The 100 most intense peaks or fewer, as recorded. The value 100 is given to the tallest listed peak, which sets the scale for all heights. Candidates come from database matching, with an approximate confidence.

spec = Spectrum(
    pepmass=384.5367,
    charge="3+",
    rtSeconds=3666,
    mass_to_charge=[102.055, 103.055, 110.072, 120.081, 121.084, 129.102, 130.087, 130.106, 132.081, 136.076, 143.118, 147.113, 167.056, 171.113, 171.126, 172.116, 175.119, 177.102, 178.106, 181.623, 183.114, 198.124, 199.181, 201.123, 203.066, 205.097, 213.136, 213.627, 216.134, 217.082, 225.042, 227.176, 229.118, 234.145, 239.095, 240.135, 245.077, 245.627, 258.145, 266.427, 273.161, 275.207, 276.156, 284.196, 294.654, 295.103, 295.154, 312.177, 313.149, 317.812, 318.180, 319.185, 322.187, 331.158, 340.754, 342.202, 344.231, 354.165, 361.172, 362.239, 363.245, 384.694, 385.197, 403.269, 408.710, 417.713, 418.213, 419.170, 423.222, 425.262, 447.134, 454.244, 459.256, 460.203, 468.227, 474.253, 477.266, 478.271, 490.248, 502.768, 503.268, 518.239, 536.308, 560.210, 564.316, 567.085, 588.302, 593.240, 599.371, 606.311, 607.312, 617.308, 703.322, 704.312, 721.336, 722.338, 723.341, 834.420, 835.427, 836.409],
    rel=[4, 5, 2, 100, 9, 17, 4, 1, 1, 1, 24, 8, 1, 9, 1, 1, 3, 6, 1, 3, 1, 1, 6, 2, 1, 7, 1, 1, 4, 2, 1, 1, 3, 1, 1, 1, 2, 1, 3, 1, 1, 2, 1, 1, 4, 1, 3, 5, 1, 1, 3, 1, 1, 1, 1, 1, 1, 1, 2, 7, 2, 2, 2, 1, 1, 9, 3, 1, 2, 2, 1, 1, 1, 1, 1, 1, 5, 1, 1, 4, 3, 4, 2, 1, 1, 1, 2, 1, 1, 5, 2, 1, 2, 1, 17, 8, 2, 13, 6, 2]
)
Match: FGLLDEDSKK (prob. 99%)
Modified residues: none
Formula: C51H82N12O18
Calculated monoisotopic mass: 1150.5870 Da
Precursor error: +1.1 ppm
Intensity explained: 85%
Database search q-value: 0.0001
Species: Macaca mulatta
Identified fragments:
102.06	imm. E
120.08	imm. F
121.08	imm. F 13C
129.10	y1-H2O
130.09	y1-NH3
130.11	y1-H2O 13C
143.12	int. GL-CO
147.11	y1
171.11	int. GL
172.12	int. GL 13C
177.10	a2
178.11	a2 13C
181.62	y3^2+
198.12	int. SK-H2O
199.18	int. LL-CO
201.12	int. LD-CO
203.07	int. DS
205.10	b2
216.13	int. SK
217.08	int. DE-CO
227.18	int. LL
229.12	int. LD
245.08	int. DE
275.21	y2
284.20	int. GLL
294.65	y5-H2O^2+
295.15	y5-H2O^2+ 13C
318.18	b3
319.19	b3 13C
342.20	int. LLD
344.23	y3-H2O
361.17	y6^2+
362.24	y3
363.25	y3 13C
408.71	y7-H2O^2+
417.71	y7^2+
418.21	y7^2+ 13C
447.13	int. DEDS
459.26	y4-H2O
460.20	int. EDSK
474.25	y8^2+
477.27	y4
478.27	y4 13C
502.77	y9^2+
503.27	y9^2+ 13C
588.30	y5-H2O
606.31	y5
607.31	y5 13C
703.32	y6-H2O
704.31	y6-NH3
721.34	y6
722.34	y6 13C
723.34	y6 13C2
834.42	y7
835.43	y7 13C

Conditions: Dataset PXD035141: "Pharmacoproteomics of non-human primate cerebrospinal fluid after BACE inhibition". Sample organism: Macaca mulatta. The sample: material: cerebrospinal fluid. Digestion: trypsin. MS/MS on Q Exactive, fragmentation by HCD.